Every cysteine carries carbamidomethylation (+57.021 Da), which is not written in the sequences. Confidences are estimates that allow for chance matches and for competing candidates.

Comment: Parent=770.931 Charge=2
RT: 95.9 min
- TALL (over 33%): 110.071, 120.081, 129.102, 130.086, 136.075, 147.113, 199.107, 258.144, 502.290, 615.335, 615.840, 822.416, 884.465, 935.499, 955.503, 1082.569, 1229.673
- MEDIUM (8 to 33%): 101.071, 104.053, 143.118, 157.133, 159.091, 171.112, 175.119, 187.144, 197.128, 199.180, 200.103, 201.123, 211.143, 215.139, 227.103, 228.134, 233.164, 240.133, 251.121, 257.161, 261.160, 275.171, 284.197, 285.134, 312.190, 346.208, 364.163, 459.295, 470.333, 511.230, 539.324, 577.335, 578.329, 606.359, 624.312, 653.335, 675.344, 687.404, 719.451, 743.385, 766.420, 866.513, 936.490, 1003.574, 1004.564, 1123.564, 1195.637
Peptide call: [Formyl]-GLLPEHFLFLAQK
How sure: 85%
Mods: formylation on the N-terminus
Theoretical neutral mass: 1539.8450 Da
Bond coverage: 10 of 12
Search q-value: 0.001
From protein: Signal transducer and activator of transcription 6 (STAT6, P42226)
Protein's organism: Homo sapiens
Fragment ions:
| m/z | ion |
|---|---|
| 147.11 | y1 |
| 275.17 | y2 |
| 346.21 | y3 |
| 459.30 | y4 |
| 606.36 | y5 |
| 719.45 | y6 |
| 866.51 | y7 |
| 1003.57 | y8 |
| 502.29 | y8(2+) |
| 1229.67 | y10 |
| 615.34 | y10(2+) |
| 199.11 | b2 |
| 312.19 | b3 |
| 675.34 | b6 |
| 822.42 | b7 |
| 935.50 | b8 |
| 1082.57 | b9 |
| 1195.64 | b10 |
| 129.10 | y1-H2O |
| 130.09 | y1-NH3 |
| 257.16 | y2-H2O |
| 258.14 | y2-NH3 |
| 171.11 | a2 |
| 284.20 | a3 |
| 200.10 | internal AQ |
| 211.14 | internal LP |
| 227.10 | internal PE |
| 233.16 | internal FL-CO |
| 261.16 | internal FL |
| 285.13 | internal HF |
| 364.16 | internal PEH |
| 511.23 | internal PEHF |
| 624.31 | internal PEHFL |
| 101.07 | Q immonium |
| 110.07 | H immonium |
| 120.08 | F immonium |
| 615.84 | y10(2+) M+1 |

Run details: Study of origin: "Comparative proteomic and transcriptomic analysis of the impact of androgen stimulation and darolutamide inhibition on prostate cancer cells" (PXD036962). Sample: Homo sapiens. Conditions of this sample: strain: VCaP; material: prostate cancer cell line. The proteins underwent trypsin digestion. Instrument used: Q Exactive Plus. Fragmentation used: HCD.